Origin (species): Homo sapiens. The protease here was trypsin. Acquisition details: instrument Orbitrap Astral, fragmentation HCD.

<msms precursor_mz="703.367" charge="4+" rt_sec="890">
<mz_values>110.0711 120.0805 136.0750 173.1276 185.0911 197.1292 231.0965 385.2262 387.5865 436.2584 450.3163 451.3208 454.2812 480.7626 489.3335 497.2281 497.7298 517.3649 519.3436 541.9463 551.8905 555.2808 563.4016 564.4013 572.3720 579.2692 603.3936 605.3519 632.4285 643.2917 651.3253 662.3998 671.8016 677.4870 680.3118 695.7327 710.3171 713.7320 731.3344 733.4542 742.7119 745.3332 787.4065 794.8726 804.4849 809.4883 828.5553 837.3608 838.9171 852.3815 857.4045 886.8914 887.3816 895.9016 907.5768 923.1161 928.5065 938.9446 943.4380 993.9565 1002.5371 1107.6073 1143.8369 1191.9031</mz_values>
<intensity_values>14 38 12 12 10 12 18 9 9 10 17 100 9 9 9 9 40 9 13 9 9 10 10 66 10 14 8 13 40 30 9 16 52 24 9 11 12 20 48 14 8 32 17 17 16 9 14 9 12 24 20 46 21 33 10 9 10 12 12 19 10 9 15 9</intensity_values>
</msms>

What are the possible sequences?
{"(tmtpro)-MC(cam)NFHYQGFVDSITELLK(tmtpro)": 0.99}

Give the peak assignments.
110.0711  immonium H
120.0805  immonium F
136.0750  immonium Y
231.0965  TE internal
436.2584  b1
451.3208  y1
497.7298  b5^2
564.4013  y2
579.2692  b6^2
643.2917  b7^2
671.8016  b8^2
677.4870  y3
710.3171  b3
745.3332  b9^2
794.8726  b10^2
852.3815  b11^2
857.4045  b4
886.8914  b12-H2O^2
887.3816  b12-NH3^2
895.9016  b12^2
907.5768  y5
943.4380  b13-H2O^2
993.9565  b14-H2O^2

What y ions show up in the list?
y1, y2, y3 and y5.

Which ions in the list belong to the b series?
b1, b3, b4, b5, b6, b7, b8, b9, b10, b11 and b12.

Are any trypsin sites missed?
No, none.